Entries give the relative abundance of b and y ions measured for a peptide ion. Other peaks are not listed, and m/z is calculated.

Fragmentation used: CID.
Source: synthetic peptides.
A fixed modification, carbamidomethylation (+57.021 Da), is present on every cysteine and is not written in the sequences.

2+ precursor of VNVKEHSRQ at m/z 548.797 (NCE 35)
214.119; 340 [b2]
285.666; 10 [b5++]
303.178; 50 [y2]
313.187; 170 [b3]
390.210; 240 [y3]
392.707; 230 [y6++]
397.711; 10 [b7++]
441.282; 70 [b4]
442.241; 500 [y7++]
475.762; 720 [b8++]
499.262; 300 [y8++]
527.268; 680 [y4]
570.325; 200 [b5]
656.311; 1000 [y5]
707.383; 130 [b6]
784.406; 570 [y6]
794.416; 40 [b7]
883.474; 170 [y7]
950.517; 100 [b8]

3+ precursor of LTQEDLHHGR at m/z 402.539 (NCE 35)
215.139; 140 [b2]
232.140; 10 [y2]
253.633; 10 [y4++]
310.175; 280 [y5++]
369.199; 60 [y3]
432.210; 140 [y7++]
487.738; 510 [b8++]
496.239; 1000 [y8++]
546.763; 570 [y9++]
587.267; 60 [b5]

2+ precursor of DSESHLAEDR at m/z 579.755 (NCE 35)
175.119; 140 [y1]
203.066; 30 [b2]
290.146; 420 [y2]
302.158; 10 [y5++]
332.109; 40 [b3]
370.664; 270 [b7++]
414.204; 430 [y7++]
419.141; 230 [b4]
478.725; 210 [y8++]
490.226; 830 [y4]
522.241; 1000 [y9++]
556.200; 330 [b5]
603.310; 670 [y5]
669.284; 420 [b6]
740.369; 610 [y6]
827.401; 340 [y7]
869.364; 400 [b8]
956.443; 60 [y8]
984.391; 210 [b9]

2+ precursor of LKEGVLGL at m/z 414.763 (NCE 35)
132.102; 90 [y1]
189.123; 380 [y2]
242.186; 550 [b2]
302.207; 340 [y3]
349.216; 20 [b7++]
371.229; 90 [b3]
401.276; 40 [y4]
428.250; 30 [b4]
458.297; 30 [y5]
527.319; 360 [b5]
587.340; 1000 [y6]
640.403; 640 [b6]
697.424; 250 [b7]
715.435; 280 [y7]

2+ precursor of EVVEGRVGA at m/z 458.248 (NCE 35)
147.076; 110 [y2]
201.627; 10 [y4++]
229.118; 410 [b2]
230.137; 50 [y5++]
246.145; 210 [y3]
294.659; 70 [y6++]
328.187; 80 [b3]
335.680; 110 [b6++]
344.193; 950 [y7++]
385.214; 340 [b7++]
393.727; 40 [y8++]
402.246; 260 [y4]
413.725; 120 [b8++]
514.251; 40 [b5]
588.310; 1000 [y6]
670.352; 30 [b6]
687.378; 530 [y7]
769.420; 50 [b7]

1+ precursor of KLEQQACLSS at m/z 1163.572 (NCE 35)
499.287; 40 [b4]
627.346; 80 [b5]
665.292; 20 [y6]
698.383; 200 [b6]
793.351; 80 [y7]
858.414; 250 [b7]
922.393; 30 [y8]
971.498; 1000 [b8]
1035.478; 40 [y9]
1058.530; 920 [b9]

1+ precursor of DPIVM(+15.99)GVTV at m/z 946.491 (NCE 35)
375.224; 10 [y4]
425.239; 20 [b4]
522.259; 70 [y5]
572.275; 80 [b5]
621.328; 70 [y6]
629.296; 60 [b6]
728.365; 1000 [b7]
829.412; 350 [b8]
831.464; 10 [y8]